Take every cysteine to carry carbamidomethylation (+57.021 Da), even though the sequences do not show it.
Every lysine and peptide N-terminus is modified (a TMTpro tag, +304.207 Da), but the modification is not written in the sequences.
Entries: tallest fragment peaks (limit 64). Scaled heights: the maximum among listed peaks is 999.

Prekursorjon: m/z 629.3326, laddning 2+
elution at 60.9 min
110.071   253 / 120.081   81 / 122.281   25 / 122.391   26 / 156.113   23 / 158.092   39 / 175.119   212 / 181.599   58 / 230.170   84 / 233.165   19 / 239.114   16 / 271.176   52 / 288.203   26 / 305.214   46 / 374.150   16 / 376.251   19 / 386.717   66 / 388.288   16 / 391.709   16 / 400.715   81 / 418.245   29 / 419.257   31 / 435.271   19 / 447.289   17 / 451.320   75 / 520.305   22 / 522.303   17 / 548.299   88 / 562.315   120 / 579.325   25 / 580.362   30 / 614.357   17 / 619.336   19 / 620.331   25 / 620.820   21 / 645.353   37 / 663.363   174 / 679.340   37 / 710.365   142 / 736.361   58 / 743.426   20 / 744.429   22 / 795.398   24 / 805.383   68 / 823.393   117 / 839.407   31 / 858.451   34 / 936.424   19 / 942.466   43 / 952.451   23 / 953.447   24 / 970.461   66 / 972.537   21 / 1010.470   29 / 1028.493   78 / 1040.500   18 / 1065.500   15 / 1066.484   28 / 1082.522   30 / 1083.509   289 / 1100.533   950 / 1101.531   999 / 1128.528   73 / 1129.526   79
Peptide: NEMGSFLR
P(correct): 99%
Mods: only the fixed ones; Molecular formula: C48[13C]7H89N13[15N]2O16S; Mass error: -0.1 ppm; Intensity explained: 26%; Bonds covered: 7 of 7; Taxon: Mus musculus; Residues the ladder does not order: none
Peak identities:
175.119,y1
710.365,y6
823.393,b5
548.299,b2
120.081,F immonium
805.383,b5-H2O
970.461,b6
736.361,b4
271.176,y2-NH3
305.214,whole tag
942.466,a6
158.092,y1-NH3
679.340,b3
839.407,y7
419.257,b1
418.245,y3-NH3
288.203,y2
579.325,y5
620.331,p-H2O(2+)
795.398,a5
953.447,b6-H2O isotope
952.451,b6-H2O
520.305,a2
620.820,p-NH3(2+)
435.271,y3
522.303,y4

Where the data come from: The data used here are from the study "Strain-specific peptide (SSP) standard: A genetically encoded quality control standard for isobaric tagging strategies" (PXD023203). Species of origin: Mus musculus. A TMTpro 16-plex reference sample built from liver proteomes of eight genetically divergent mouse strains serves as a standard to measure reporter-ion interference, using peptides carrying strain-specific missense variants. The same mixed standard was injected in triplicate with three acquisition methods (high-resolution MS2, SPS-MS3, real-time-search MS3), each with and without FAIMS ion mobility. Sample conditions: material: liver; mixed channels: liver from 8 mouse strains (129S1/SvImJ, A/J, C57BL/6J, CAST/EiJ, NOD/ShiLtJ, NZO/HlLtJ, PWK/PhJ, WSB/EiJ). Peptides were produced with trypsin as the protease. Data were collected with HCD fragmentation on Orbitrap Eclipse.